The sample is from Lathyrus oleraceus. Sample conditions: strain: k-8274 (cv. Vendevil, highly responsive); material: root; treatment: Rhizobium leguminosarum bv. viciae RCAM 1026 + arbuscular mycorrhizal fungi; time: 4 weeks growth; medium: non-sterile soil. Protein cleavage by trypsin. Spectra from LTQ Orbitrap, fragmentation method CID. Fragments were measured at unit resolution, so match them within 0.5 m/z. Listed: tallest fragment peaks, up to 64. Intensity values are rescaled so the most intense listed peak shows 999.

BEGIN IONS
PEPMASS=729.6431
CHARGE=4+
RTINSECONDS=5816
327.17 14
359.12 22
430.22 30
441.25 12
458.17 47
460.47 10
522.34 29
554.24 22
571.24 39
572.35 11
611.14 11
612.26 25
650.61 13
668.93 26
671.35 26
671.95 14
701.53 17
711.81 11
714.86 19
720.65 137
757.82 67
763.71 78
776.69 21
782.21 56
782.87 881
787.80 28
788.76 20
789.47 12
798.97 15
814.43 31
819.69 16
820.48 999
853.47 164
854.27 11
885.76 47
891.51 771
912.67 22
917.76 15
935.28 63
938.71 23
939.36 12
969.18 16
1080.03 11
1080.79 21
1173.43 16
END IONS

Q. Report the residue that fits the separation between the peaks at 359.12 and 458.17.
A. Subtraction gives 99.05, which matches the residue mass of valine (V) (99.07).

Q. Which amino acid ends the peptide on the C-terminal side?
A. Arginine, R.

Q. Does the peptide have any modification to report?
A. No modifications to list.

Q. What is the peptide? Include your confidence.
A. IMNVIGEPIDEKGELKTEHFLPIHR (near certain)

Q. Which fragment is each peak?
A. 782.87 (y20^3), 891.51 (y23^3), 853.47 (y14^2 or y22^3), 720.65 (y18^3), 458.17 (b4), 571.24 (b5), 430.22 (a4), 522.34 (y4), 612.26 (y15^3), 359.12 (b3), 554.24 (b5-NH3), 572.35 (b5 iso1)

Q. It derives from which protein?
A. ATP synthase subunit beta (KIW84_065960, A0A9D4WEE2, Pisum sativum), residues 183 to 207.

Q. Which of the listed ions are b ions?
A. b3, b4 and b5.